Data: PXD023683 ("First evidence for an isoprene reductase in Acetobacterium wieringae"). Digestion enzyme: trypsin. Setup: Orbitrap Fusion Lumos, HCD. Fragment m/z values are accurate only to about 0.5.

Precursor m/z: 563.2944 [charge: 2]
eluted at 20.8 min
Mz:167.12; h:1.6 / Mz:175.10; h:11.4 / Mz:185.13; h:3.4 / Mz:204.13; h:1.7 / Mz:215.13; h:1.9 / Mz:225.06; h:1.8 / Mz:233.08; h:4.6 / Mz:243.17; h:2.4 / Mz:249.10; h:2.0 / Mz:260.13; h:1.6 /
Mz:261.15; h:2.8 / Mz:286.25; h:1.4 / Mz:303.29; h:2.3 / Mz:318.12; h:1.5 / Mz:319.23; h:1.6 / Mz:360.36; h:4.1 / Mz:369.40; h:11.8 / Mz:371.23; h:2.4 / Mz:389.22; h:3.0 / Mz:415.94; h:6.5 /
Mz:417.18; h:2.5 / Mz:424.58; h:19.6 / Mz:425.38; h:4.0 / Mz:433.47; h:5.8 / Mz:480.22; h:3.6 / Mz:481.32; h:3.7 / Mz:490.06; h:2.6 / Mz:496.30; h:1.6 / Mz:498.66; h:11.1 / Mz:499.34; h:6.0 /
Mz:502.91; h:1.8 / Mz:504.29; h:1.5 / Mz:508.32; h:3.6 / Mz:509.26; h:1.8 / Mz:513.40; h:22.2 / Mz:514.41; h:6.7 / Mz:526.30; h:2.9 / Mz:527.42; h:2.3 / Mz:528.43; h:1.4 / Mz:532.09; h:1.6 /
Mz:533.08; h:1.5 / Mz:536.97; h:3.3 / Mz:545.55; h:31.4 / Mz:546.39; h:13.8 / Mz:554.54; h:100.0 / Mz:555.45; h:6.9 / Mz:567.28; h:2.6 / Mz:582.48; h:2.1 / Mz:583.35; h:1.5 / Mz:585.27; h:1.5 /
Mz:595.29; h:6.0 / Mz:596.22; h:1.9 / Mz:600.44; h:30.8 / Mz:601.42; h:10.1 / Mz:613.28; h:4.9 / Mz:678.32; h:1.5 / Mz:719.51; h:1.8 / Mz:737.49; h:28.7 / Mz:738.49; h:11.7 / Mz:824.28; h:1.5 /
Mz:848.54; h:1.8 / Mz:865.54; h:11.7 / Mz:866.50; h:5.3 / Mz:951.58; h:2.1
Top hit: EMQHSPIKR
Chance of being right: 0.99
Chemical formula: C47H80N16O14S | Intensity explained: 67% | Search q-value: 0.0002 | Residues whose order the peaks leave open: P6-I7
Peak annotations: 175.10 y1 +R; 303.29 y2 +K; 513.40 y4 +PI; 600.44 y5 +S; 737.49 y6 +H; 369.40 y6++; 865.54 y7 +Q; 433.47 y7++; 498.66 y8++ +M; 261.15 b2 +EM; 389.22 b3 +Q; 526.30 b4 +H; 613.28 b5 +S; 951.58 b8 +PIK; 582.48 y5-H2O; 243.17 b2-H2O; 371.23 b3-H2O; 508.32 b4-H2O; 595.29 b5-H2O; 233.08 a2; 554.54 prec-H2O++; 514.41 y4 13C; 601.42 y5 13C; 738.49 y6 13C; 866.50 y7 13C